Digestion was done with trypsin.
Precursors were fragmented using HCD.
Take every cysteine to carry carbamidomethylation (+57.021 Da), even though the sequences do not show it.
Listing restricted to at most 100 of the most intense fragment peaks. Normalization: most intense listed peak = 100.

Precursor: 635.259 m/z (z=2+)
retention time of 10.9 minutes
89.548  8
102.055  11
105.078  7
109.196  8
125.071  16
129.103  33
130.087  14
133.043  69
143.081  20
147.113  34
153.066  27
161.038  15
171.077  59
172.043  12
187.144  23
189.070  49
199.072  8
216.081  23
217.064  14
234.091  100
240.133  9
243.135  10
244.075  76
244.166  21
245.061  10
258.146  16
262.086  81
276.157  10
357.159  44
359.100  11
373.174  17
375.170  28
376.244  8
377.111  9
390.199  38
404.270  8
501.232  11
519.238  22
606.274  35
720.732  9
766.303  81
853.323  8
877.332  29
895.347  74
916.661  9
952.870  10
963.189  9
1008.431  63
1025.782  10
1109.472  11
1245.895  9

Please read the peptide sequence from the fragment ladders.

The 2+ precursor at m/z 635.259 corresponds to a neutral mass of 1268.503 Da.

y ladder as read from the C-terminus, with water plus a proton (19.018) as the base:
y1 147.113: +128.095 = K
y2 276.157: +129.044 = E
y3 390.199: +114.042 = N
y4 519.238: +129.039 = E
y5 606.274: +87.036 = S
y6 766.303: +160.029 = C(+57.02)
y7 895.347: +129.044 = E
y8 1008.431: +113.084 = L/I
y9 1109.472: +101.041 = T
Remainder from the last y ion to MH+: 160.04 = C(+57.02)

Starting from a proton (1.007), the b series reads from the N-terminus:
b2 262.086: +261.079 = a gap (could be C(+57.02) + T, or M(+15.99) + N, in either order)
b3 375.170: +113.084 = L/I

Peptide: CTLECSENEK | calculated mass: 1268.501 Da. The steps do not tell L from I, so the letters chosen there are not shown by the ladders.

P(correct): 99%
Fragment annotation:
234.091 a2
262.086 b2
766.303 y6
244.075 b2-H2O
895.347 y7
133.043 a1
1008.431 y8
357.159 b3-H2O
390.199 y3
606.274 y5
147.113 y1
129.103 y1-H2O
877.332 y7-H2O
375.170 b3
519.238 y4
373.174 y3-NH3
258.146 y2-H2O
130.087 y1-NH3
359.100 ECS-H2O internal
102.055 immonium E
1109.472 y9
501.232 y4-H2O
276.157 y2
243.135 LE internal
377.111 ECS internal